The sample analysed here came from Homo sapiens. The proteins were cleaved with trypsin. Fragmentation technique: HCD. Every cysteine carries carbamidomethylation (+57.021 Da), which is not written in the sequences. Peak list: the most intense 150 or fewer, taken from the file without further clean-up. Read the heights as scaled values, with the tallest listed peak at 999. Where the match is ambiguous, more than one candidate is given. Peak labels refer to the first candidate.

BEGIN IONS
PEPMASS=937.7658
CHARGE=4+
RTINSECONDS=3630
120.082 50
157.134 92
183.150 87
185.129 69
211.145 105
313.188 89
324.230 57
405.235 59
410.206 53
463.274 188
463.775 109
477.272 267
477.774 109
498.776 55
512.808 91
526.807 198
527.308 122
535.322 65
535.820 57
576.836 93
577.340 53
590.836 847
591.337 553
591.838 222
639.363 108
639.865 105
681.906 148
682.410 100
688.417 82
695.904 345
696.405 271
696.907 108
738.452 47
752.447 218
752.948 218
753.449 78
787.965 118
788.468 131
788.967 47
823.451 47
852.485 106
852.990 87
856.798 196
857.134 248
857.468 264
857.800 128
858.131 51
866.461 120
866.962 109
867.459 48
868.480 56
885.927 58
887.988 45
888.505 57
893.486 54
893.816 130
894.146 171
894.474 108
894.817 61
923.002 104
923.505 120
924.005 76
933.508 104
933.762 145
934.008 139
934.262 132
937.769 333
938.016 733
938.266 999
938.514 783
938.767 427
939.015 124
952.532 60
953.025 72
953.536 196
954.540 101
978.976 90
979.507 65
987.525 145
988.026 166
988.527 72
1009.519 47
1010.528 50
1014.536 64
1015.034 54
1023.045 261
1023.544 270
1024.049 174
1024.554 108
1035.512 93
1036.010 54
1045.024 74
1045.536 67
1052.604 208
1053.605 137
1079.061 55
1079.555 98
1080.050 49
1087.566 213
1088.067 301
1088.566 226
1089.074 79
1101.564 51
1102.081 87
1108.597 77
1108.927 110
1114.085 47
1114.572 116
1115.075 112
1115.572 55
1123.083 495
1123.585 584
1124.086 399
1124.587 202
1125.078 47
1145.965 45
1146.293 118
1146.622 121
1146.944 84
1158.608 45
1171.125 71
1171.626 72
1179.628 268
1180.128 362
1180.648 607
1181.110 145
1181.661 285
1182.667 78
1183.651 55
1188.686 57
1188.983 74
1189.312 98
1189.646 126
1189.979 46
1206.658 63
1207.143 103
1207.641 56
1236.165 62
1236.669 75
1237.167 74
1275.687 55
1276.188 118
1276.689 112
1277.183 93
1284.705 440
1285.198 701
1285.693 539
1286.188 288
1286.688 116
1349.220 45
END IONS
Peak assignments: 120.082: immonium F, 157.134: a2, 183.150: int PL-CO, 185.129: b2, 211.145: int PL, 313.188: b3, 324.230: int PLL, 405.235: y6^2+, 477.272: b8^2+, 477.774: b8^2+ isotope, 526.807: b9^2+, 527.308: b9^2+ isotope, 590.836: b10^2+, 591.337: b10^2+ isotope, 591.838: b10^2+ 2nd isotope, 639.363: b11^2+, 639.865: b11^2+ isotope, 695.904: b12^2+, 696.405: b12^2+ isotope, 696.907: b12^2+ 2nd isotope, 752.447: b13^2+, 752.948: b13^2+ isotope, 753.449: b13^2+ 2nd isotope, 787.965: b14^2+, 788.468: b14^2+ isotope, 788.967: b14^2+ 2nd isotope, 852.485: b15^2+, 852.990: b15^2+ isotope, 856.798: y22^3+, 857.134: y22^3+ isotope, 857.468: y22^3+ 2nd isotope, 857.800: y22^3+ 3rd isotope, 866.461: y14^2+, 866.962: y14^2+ isotope, 867.459: y14^2+ 2nd isotope, 923.002: y15^2+, 923.505: y15^2+ isotope, 924.005: y15^2+ 2nd isotope, 933.508: p-NH3^4+, 933.762: p-NH3^4+ isotope, 934.008: p-NH3^4+ 2nd isotope, 934.262: p-NH3^4+ 3rd isotope, 937.769: p^4+, 938.016: p^4+ isotope, 938.266: p^4+ 2nd isotope, 938.514: p^4+ 3rd isotope, 952.532: b17^2+, 953.025: b17^2+ isotope, 953.536: b8, 954.540: b8 isotope, 987.525: y16^2+, 988.026: y16^2+ isotope, 988.527: y16^2+ 2nd isotope, 1014.536: y17-NH3^2+, 1015.034: y17-NH3^2+ isotope, 1023.045: y17^2+, 1023.544: y17^2+ isotope, 1024.049: y17^2+ 2nd isotope, 1024.554: y17^2+ 3rd isotope, 1052.604: b9, 1053.605: b9 isotope, 1079.061: y18-NH3^2+, 1079.555: y18-NH3^2+ isotope, 1080.050: y18-NH3^2+ 2nd isotope, 1087.566: y18^2+, 1088.067: y18^2+ isotope, 1088.566: y18^2+ 2nd isotope, 1089.074: y18^2+ 3rd isotope, 1114.085: y19-H2O^2+, 1114.572: y19-NH3^2+, 1115.075: y19-NH3^2+ isotope, 1115.572: y19-NH3^2+ 2nd isotope, 1123.083: y19^2+, 1123.585: y19^2+ isotope, 1124.086: y19^2+ 2nd isotope, 1124.587: y19^2+ 3rd isotope, 1145.965: y29^3+, 1146.293: y29^3+ isotope, 1146.622: y29^3+ 2nd isotope, 1171.125: y20-NH3^2+, 1171.626: y20-NH3^2+ isotope, 1179.628: y20^2+, 1180.128: y20^2+ isotope, 1236.165: y21^2+, 1236.669: y21^2+ isotope, 1237.167: y21^2+ 2nd isotope, 1275.687: y22-H2O^2+, 1276.188: y22-NH3^2+, 1276.689: y22-NH3^2+ isotope, 1277.183: y22-NH3^2+ 2nd isotope, 1284.705: y22^2+, 1285.198: y22^2+ isotope, 1285.693: y22^2+ 2nd isotope, 1286.188: y22^2+ 3rd isotope
Peptide: ALQLFRSHVQPLLAEAEISFTLMLTERRNHAR
Confidence: very high
Also possible: none in contention
Molecular formula: C166H271N51O46S; Precursor mass error: +5.0 ppm; Intensity explained: 77%; Source protein: Sphingosine kinase 1 (SPHK1, Q9NYA1); Position in protein: 30-61; Taxon: Homo sapiens; Neutral mass: 3747.034 Da; Order not shown by the fragments: A1-L2, L4-H8, S19-E26, R27-R32